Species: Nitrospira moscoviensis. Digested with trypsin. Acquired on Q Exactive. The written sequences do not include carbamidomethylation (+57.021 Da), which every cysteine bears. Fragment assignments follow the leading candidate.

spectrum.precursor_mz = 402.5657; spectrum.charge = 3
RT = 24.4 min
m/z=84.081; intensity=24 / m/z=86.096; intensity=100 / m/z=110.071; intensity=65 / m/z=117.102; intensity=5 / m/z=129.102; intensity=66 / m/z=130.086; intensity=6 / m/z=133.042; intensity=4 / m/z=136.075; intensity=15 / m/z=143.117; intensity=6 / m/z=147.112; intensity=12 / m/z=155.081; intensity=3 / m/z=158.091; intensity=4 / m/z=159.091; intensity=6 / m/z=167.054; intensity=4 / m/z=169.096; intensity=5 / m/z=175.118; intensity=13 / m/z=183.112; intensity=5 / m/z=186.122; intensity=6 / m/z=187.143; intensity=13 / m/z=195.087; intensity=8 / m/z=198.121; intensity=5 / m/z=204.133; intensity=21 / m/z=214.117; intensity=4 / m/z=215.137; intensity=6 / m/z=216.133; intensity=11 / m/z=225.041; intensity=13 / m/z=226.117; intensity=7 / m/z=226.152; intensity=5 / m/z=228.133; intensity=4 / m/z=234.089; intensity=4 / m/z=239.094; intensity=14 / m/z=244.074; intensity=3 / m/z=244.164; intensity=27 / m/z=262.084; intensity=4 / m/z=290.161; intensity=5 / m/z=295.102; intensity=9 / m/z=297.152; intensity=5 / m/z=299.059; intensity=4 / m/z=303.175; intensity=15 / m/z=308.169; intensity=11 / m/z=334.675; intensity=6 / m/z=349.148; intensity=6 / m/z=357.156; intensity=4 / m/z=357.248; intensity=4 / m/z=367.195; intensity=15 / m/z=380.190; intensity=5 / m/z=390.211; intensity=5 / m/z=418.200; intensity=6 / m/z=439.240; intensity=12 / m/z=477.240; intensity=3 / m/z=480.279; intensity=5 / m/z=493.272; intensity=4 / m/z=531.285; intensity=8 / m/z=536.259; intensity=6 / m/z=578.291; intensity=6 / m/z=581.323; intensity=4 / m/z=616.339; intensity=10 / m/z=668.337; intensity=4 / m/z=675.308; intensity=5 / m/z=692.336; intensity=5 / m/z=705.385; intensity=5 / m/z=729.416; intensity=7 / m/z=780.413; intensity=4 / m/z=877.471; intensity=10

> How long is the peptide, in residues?
12 residues long.

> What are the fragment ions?
147.112 (y1), 204.133 (y2), 367.195 (y3), 480.279 (y4), 581.323 (y5), 780.413 (y8), 877.471 (y9), 439.240 (y9++), 129.102 (y1-H2O), 130.086 (y1-NH3), 186.122 (y2-H2O), 705.385 (y7-H2O), 183.112 (b2-H2O), 493.272 (b10-NH3++), 226.117 (int(PGA)), 297.152 (int(PGAA)), 84.081 (immonium K-NH3), 86.096 (immonium L/I), 136.075 (immonium Y)

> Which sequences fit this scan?
1) LSKPGAATIYGK (0.99)

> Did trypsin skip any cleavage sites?
None were missed.

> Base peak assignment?
Ion: immonium L/I. m/z: 86.096. Corresponds to the immonium ion of leucine or isoleucine.